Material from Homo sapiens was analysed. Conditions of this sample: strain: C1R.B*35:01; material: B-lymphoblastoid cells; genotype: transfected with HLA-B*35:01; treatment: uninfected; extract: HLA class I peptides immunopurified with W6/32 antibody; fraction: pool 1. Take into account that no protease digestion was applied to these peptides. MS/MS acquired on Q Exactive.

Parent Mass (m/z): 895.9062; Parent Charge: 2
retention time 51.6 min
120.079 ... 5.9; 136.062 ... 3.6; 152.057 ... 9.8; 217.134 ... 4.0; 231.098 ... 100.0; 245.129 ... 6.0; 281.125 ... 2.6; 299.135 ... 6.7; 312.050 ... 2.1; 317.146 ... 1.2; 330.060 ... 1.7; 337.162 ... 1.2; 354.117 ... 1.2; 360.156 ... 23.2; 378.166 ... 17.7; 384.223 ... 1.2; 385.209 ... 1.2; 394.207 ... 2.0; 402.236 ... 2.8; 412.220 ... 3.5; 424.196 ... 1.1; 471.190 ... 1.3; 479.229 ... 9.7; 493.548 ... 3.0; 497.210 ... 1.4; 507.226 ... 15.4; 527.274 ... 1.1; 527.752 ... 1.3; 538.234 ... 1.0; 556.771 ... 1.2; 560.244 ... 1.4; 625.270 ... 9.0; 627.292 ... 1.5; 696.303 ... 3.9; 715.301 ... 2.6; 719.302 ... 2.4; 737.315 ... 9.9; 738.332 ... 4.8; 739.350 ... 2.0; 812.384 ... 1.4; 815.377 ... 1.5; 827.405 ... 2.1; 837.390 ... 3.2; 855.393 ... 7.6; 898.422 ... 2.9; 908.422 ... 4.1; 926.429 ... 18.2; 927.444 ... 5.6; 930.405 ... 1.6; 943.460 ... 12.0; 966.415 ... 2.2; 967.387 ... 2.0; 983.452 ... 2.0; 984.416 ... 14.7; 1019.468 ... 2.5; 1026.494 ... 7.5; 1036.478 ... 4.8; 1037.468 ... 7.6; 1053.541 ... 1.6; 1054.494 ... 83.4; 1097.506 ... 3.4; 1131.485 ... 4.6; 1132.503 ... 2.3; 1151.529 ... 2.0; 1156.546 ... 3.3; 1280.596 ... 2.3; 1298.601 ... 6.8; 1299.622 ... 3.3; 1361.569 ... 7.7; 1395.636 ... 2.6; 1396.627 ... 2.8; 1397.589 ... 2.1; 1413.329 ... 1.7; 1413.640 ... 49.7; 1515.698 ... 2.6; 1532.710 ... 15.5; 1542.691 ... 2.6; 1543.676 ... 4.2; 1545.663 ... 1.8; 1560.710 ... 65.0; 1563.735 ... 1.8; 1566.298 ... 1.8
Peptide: AGSTISNSHAQPFDFPD (99%)
Elemental formula: C78H111N21O28
Bonds covered: 9 of 16
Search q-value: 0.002
From protein: Gap junction alpha-1 protein (GJA1, P17302)
Residues: 323-339
Protein's organism: Homo sapiens
Neutral mass: 1789.798 Da
Order taken from the database: A1-T4, S6-H9, P16-D17
Fragment assignments: 231.098 = y2 | 1054.494 = b11 | 1560.710 = b15 | 1413.640 = b14 | 360.156 = y3-H2O | 926.429 = b10 | 378.166 = y3 | 1532.710 = a15 | 507.226 = PFDF internal | 737.315 = y6 | 1361.569 = y12 | 855.393 = b9 | 1037.468 = b11-NH3 | 1026.494 = a11 | 1298.601 = b13 | 299.135 = b4-H2O | 245.129 = PF internal | 120.079 = imm. F | 1036.478 = b11-H2O | 1543.676 = b15-NH3 | 908.422 = b10-H2O | 217.134 = PF-CO internal | 412.220 = b5-H2O | 837.390 = b9-H2O | 1396.627 = b14-NH3 | 1542.691 = b15-H2O | 1395.636 = b14-H2O | 719.302 = y6-H2O | 1280.596 = b13-H2O | 827.405 = a9 | 1151.529 = b12 | 527.752 = b11++ | 337.162 = HAQ internal | 317.146 = b4 | 424.196 = SHAQ internal